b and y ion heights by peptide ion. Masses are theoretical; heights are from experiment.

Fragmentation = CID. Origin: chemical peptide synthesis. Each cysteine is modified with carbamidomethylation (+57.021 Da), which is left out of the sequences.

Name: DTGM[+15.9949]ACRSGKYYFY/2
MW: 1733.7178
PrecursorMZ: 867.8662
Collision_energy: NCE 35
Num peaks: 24
329.15 16 y2
421.14 5 b4
492.21 11 y3
540.73 11 b10^2+
622.28 47 y9^2+
652.21 5 b6
655.28 16 y4
657.80 21 y10^2+
703.79 42 b12^2+
731.32 26 y11^2+
759.83 21 y12^2+
777.33 89 b13^2+
783.37 11 y5
808.31 32 b7
810.35 100 y13^2+
840.39 16 y6
895.34 16 b8
927.42 11 y7
952.36 21 b9
1080.46 58 b10
1083.53 11 y8
1243.52 42 b11
1314.59 11 y10
1406.58 11 b12

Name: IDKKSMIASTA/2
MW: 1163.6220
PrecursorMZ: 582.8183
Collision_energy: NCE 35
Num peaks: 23
191.10 4 y2
229.12 5 b2
278.13 4 y3
349.17 2 y4
357.21 2 b3
408.74 2 b7^2+
444.25 7 b8^2+
462.26 4 y5
468.76 100 y9^2+
485.31 6 b4
487.77 9 b9^2+
526.28 14 y10^2+
538.29 26 b10^2+
572.34 6 b5
593.30 2 y6
680.33 2 y7
703.38 8 b6
808.42 8 y8
816.46 26 b7
887.50 25 b8
936.52 7 y9
974.53 14 b9
1051.55 2 y10

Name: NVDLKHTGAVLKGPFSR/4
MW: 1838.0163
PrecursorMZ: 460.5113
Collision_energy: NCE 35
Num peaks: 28
214.12 5 b2
253.64 2 y4^2+
282.15 6 y5^2+
329.15 1 b3
378.22 3 y11^3+
402.74 4 y7^2+
404.72 2 b7^2+
409.22 3 y3
423.91 4 y12^3+
433.23 1 b8^2+
442.23 3 b4
445.26 18 b13^3+
452.27 26 y8^2+
466.61 2 y13^3+
487.79 2 y9^2+
504.30 10 y14^3+
506.27 2 y4
516.30 4 y10^2+
518.28 1 b10^2+
542.64 100 y15^3+
563.29 9 y5
566.83 7 y11^2+
570.32 6 b5
574.82 2 b11^2+
575.67 11 y16^3+
635.36 7 y12^2+
638.87 2 b12^2+
691.39 1 y6

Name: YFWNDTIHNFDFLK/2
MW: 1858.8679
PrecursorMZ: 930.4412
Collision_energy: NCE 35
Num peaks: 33
311.14 8 b2
407.27 43 y3
460.73 3 y7^2+
497.22 9 b3
517.28 3 y8^2+
522.29 18 y4
567.80 4 y9^2+
611.26 6 b4
625.31 4 y10^2+
669.36 27 y5
682.34 23 y11^2+
726.29 19 b5
727.31 21 b11^2+
775.38 88 y12^2+
783.40 84 y6
800.85 5 b12^2+
827.34 9 b6
848.91 42 y13^2+
857.39 5 b13^2+
920.46 100 y7
940.42 8 b7
1033.55 45 y8
1077.48 42 b8
1134.59 62 y9
1191.52 18 b9
1249.62 43 y10
1338.59 17 b10
1363.66 51 y11
1453.62 55 b11
1549.74 21 y12
1600.69 19 b12
1696.81 5 y13
1713.77 26 b13

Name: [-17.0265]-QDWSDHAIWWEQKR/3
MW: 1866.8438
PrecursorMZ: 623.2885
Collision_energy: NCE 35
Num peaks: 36
175.12 1 y1
216.14 2 y3^2+
227.07 2 b2
280.66 2 y4^2+
303.21 5 y2
373.70 22 y5^2+
412.15 2 b7^2+
413.15 15 b3
431.27 35 y3
466.74 49 y6^2+
468.70 1 b8^2+
500.18 6 b4
523.28 14 y7^2+
558.80 33 y8^2+
560.32 85 y4
561.74 30 b9^2+
615.20 8 b5
627.33 13 y9^2+
654.78 1 b10^2+
684.84 27 y10^2+
719.30 17 b11^2+
728.36 100 y11^2+
746.39 86 y5
752.26 13 b6
783.33 2 b12^2+
821.40 12 y12^2+
823.30 36 b7
847.37 1 b13^2+
878.91 2 y13^2+
932.47 37 y6
936.38 80 b8
1045.56 8 y7
1116.59 4 y8
1122.46 31 b9
1308.54 4 b10
1437.59 2 b11

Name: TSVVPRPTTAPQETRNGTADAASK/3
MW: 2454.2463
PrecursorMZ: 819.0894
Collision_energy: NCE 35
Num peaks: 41
234.14 2 y2
305.18 2 y3
376.22 12 y4
387.22 1 b4
491.25 2 y5
495.75 1 y10^2+
546.28 10 y11^2+
554.31 1 b11^2+
562.28 2 y6
610.80 1 y12^2+
640.38 3 b6
663.33 1 y7
674.83 2 y13^2+
682.86 2 b13^2+
720.35 5 y8
723.35 9 y14^2+
733.39 4 b14^2+
737.43 3 b7
758.87 1 y15^2+
809.40 5 y16^2+
834.40 3 y9
838.48 2 b8
859.92 1 y17^2+
868.46 4 b16^2+
896.97 3 b17^2+
908.45 6 y18^2+
939.53 2 b9
947.49 3 b18^2+
983.01 4 b19^2+
990.50 1 y10
1010.56 10 b10
1035.02 9 y20^2+
1040.52 100 b20^2+
1076.04 26 b21^2+
1084.56 4 y21^2+
1091.54 1 y11
1111.56 40 b22^2+
1134.09 4 y22^2+
1155.08 18 b23^2+
1235.67 1 b12
1364.72 7 b13

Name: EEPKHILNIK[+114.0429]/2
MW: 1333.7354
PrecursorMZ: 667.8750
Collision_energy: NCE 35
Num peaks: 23
259.09 2 b2
261.16 39 y1
356.15 3 b3
357.73 1 y5^2+
374.24 26 y2
424.24 1 b7^2+
481.26 2 b8^2+
484.24 1 b4
488.28 23 y3
490.31 1 y7^2+
537.80 5 b9^2+
538.83 100 y8^2+
601.37 36 y4
603.35 16 y9^2+
621.30 5 b5
714.45 8 y5
734.38 13 b6
847.47 13 b7
851.51 10 y6
961.51 10 b8
979.60 1 y7
1074.59 20 b9
1076.66 7 y8

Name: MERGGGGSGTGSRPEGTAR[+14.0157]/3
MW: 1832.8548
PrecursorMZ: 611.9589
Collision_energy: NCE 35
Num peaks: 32
189.13 6 y1
261.09 4 b2
323.14 5 b7^2+
400.72 5 y7^2+
417.19 10 b3
418.24 27 y4
444.24 2 y8^2+
445.69 1 b10^2+
472.75 5 y9^2+
474.21 2 b4
523.27 1 y10^2+
547.28 5 y5
551.78 6 y11^2+
588.26 4 b6
595.77 40 b13^2+
623.81 5 y13^2+
644.34 59 y6
645.28 22 b7
652.32 7 y14^2+
680.83 16 y15^2+
708.82 16 b15^2+
709.34 100 y16^2+
732.31 4 b8
737.33 2 b16^2+
787.85 11 b17^2+
789.33 6 b9
800.44 1 y7
823.37 54 b18^2+
887.47 1 y8
890.38 5 b10
947.40 5 b11
1034.43 4 b12

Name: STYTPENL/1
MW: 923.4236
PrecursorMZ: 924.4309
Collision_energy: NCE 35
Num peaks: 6
453.20 3 b4
472.24 100 y4
573.29 18 y5
679.29 5 b6
736.35 10 y6
793.34 11 b7